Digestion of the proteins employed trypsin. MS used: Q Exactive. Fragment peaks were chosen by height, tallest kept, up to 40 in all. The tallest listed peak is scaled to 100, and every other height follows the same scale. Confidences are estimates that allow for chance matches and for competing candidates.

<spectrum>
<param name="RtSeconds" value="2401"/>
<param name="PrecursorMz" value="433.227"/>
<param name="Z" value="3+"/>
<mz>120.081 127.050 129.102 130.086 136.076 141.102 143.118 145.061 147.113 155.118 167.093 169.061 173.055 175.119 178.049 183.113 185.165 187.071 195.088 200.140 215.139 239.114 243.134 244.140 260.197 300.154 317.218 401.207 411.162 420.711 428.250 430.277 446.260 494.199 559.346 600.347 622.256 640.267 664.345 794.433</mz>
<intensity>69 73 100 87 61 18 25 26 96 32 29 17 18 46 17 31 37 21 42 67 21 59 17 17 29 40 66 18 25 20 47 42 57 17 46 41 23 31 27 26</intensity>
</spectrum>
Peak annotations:
ion	m/z
y(1)	147.113
y(2)	260.197
y(3)	317.218
y(4)	446.260
y(5)	559.346
b(2)	173.055
b(4)	411.162
b(6)	640.267
y(1)-H2O	129.102
y(1)-NH3	130.086
y(4)-H2O	428.250
b(5)-H2O	494.199
b(6)-H2O	622.256
a(2)	145.061
internal LEG	300.154
Shortlist:
1) GDTHTQVLEGLK 90%
Molecular formula: C55H92N16O20
Bonds covered: 8 of 11
Measured neutral mass: 1296.659 Da